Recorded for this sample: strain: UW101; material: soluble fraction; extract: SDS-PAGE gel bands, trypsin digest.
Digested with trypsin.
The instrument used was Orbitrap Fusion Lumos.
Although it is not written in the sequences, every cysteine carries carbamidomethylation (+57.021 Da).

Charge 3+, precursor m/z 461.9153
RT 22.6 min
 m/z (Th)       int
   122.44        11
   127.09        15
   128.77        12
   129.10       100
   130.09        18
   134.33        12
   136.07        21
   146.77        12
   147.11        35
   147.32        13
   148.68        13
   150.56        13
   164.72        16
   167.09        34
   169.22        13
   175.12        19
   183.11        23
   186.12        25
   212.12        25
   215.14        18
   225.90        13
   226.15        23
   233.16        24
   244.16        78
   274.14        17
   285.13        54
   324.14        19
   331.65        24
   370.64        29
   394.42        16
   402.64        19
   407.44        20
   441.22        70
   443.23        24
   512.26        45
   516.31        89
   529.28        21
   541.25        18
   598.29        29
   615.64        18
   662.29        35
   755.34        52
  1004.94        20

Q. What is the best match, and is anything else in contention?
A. HFGVAQDLSGKPK
Match probability: 0.99

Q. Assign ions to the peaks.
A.
mz,ion
147.11,y1
244.16,y2
516.31,y5
285.13,b2
441.22,b4
512.26,b5
755.34,b7
129.10,y1-H2O
130.09,y1-NH3
226.15,y2-H2O
324.14,b3-H2O